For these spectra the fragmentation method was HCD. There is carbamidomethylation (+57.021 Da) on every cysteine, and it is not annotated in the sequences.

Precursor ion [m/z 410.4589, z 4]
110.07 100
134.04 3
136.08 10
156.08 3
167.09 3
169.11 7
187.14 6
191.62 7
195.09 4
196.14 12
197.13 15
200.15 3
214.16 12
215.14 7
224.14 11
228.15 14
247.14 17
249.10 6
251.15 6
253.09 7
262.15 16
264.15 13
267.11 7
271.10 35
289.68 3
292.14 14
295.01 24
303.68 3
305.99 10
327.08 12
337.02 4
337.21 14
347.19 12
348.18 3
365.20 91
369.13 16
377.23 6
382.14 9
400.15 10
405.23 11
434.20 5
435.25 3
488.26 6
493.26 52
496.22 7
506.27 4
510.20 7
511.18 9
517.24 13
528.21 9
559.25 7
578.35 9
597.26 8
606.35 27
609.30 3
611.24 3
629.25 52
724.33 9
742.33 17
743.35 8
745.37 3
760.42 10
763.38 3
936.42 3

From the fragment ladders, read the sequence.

The uncharged mass of the precursor at m/z 410.4589 (4+) is 1637.806 Da.

Beginning at water plus a proton (19.018), read the y ions from the C-terminus:
y1 134.04: +115.02 = D
y2 271.10: +137.06 = H
y3 400.15: +129.05 = E
y4 528.21: +128.06 = Q
y5 629.25: +101.04 = T
y6 742.33: +113.08 = L/I
y8 936.42: +194.09 = a gap that may be G + H, or P + P (this step gives no order)
Gap between the last y ion and the whole peptide (MH+): 702.39 = an unread stretch

Take a proton (1.007) as the start and read the b series from the N-terminus:
b2 228.15: +227.14 = a gap that may be A + R, or L/I + N, or Q + V (this step gives no order)
b3 365.20: +137.05 = H
b4 493.26: +128.06 = Q
b5 606.35: +113.09 = L/I
b7 760.42: +154.07 = a gap that may be G + P (this step gives no order)

The complement of y 936.42 lies 97.05 from b 606.35: P
The complement of y 936.42 lies 57.02 from b 760.42: G
The complement of y 742.33 lies 137.07 from b 760.42: H

What the steps support is [227.14 Da]HQLPGHLTQEHD; they leave the rest open. Any L could be I.

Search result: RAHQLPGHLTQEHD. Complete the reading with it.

227.14 Da is RA, whose residues add up to 227.138.
Total: 1637.802 Da calculated, 1637.806 Da from the precursor.

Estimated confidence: 0.99
Peak identities: 134.04 y1 +D | 271.10 y2 +H | 400.15 y3 +E | 528.21 y4 +Q | 629.25 y5 +T | 742.33 y6 +L | 936.42 y8 +GH | 517.24 y9^2 +P | 228.15 b2 +RA | 365.20 b3 +H | 493.26 b4 +Q | 247.14 b4^2 | 606.35 b5 +L | 303.68 b5^2 | 760.42 b7 +PG | 253.09 y2-H2O | 382.14 y3-H2O | 510.20 y4-H2O | 511.18 y4-NH3 | 611.24 y5-H2O | 724.33 y6-H2O | 347.19 b3-H2O | 348.18 b3-NH3 | 200.15 a2 | 337.21 a3 | 578.35 a5 | 167.09 internal GH-CO | 187.14 internal LT-CO | 195.09 internal GH | 197.13 internal LT-H2O | 215.14 internal LT | 249.10 internal EH-H2O | 251.15 internal HL | 267.11 internal EH | 292.14 internal PGH | 405.23 internal LPGH | 496.22 internal TQEH | 110.07 imm(H)